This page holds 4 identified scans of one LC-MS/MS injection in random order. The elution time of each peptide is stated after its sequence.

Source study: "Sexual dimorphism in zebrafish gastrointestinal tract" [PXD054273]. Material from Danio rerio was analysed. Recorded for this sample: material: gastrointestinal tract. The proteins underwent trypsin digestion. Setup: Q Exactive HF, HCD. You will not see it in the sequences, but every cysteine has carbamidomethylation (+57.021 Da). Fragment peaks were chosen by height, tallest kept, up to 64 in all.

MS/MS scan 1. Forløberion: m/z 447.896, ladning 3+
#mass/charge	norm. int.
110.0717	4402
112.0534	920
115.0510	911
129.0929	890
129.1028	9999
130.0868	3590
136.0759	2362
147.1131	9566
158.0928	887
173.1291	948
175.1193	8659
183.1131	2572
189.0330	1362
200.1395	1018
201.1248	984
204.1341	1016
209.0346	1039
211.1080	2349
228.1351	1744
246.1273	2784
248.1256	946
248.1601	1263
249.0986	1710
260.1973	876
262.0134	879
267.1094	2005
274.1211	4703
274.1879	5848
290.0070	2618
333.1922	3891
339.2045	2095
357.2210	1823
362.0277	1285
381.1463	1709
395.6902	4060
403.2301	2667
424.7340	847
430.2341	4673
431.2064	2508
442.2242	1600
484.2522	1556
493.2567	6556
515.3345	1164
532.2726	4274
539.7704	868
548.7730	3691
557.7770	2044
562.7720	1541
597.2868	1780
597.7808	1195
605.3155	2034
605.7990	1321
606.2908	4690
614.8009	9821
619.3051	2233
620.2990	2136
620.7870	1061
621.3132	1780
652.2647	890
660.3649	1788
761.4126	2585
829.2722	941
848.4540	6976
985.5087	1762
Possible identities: {"LNEHSTKEEVR": 0.99}
Ion assignments:
  175.1193 y1
  274.1879 y2
  403.2301 y3
  532.2726 y4
  660.3649 y5
  761.4126 y6
  848.4540 y7
  985.5087 y8
  493.2567 y8++
  557.7770 y9++
  614.8009 y10++
  228.1351 b2
  158.0928 y1-NH3
  484.2522 y8-H2O++
  548.7730 y9-H2O++
  605.7990 y10-H2O++
  606.2908 y10-NH3++
  211.1080 b2-NH3
  200.1395 a2
  442.2242 precursor-NH3+++
  249.0986 internal EH-H2O
  267.1094 internal EH
  110.0717 Imm-H
RT (min): 6.9

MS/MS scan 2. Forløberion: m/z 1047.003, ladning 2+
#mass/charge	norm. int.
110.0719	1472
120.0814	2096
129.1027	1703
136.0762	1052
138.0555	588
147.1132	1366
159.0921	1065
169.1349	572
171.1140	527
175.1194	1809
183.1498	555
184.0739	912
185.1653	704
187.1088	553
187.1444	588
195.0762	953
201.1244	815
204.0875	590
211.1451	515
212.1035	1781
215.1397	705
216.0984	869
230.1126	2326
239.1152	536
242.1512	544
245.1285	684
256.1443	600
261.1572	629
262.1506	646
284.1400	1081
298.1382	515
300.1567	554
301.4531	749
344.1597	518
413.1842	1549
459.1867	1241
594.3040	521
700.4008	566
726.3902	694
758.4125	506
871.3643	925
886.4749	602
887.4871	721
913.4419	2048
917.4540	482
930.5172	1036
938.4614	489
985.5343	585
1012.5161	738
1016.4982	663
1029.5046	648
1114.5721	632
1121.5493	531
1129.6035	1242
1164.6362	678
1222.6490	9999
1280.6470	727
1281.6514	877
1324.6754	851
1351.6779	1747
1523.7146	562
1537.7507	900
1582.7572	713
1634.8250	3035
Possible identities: {"TQNDPWEPLVSFEEFVR": 0.99}
Ion assignments:
  175.1194 y1
  913.4419 y7
  1012.5161 y8
  1222.6490 y10
  1351.6779 y11
  1537.7507 y12
  1634.8250 y13
  230.1126 b2
  344.1597 b3
  459.1867 b4
  871.3643 b7
  212.1035 b2-H2O
  183.1498 internal PL-CO
  187.1088 internal VS
  211.1451 internal PL
  256.1443 internal PW-CO
  284.1400 internal PW
  413.1842 internal PWE
  120.0814 Imm-F
  159.0921 Imm-W
RT (min): 74.7

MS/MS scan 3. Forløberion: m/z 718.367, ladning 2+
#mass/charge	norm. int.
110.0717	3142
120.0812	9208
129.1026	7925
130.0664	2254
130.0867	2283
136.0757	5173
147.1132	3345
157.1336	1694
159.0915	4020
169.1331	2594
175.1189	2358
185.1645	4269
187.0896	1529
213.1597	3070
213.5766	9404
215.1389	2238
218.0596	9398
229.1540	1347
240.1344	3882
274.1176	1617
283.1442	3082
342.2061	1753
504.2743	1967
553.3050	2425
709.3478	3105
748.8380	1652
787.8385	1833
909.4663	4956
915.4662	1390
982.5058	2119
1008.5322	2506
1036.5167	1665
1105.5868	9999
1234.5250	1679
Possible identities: {"GCIPVSIADFTQK": 0.99}
Ion assignments:
  147.1132 y1
  709.3478 y6
  909.4663 y8
  1008.5322 y9
  1105.5868 y10
  553.3050 y10++
  218.0596 b2
  129.1026 y1-H2O
  130.0867 y1-NH3
  120.0812 Imm-F
RT (min): 66.7

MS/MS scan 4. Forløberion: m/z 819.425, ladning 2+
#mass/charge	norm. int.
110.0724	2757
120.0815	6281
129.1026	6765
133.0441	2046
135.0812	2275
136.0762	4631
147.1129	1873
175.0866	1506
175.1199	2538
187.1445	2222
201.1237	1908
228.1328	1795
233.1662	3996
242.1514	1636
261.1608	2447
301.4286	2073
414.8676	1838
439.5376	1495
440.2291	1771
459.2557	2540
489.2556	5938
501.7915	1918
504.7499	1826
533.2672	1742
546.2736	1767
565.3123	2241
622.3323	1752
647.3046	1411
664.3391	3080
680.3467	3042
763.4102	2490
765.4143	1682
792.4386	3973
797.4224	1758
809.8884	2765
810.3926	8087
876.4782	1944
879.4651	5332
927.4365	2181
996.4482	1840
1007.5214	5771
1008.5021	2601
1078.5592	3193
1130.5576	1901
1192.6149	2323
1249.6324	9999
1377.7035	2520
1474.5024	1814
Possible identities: {"FLQGGGAGASGFVSNLR": 0.99}
Ion assignments:
  175.1199 y1
  792.4386 y7
  879.4651 y8
  440.2291 y8++
  1007.5214 y10
  1078.5592 y11
  1192.6149 y13
  1249.6324 y14
  1377.7035 y15
  261.1608 b2
  680.3467 y15-H2O++
  233.1662 a2
  120.0815 Imm-F
RT (min): 58.1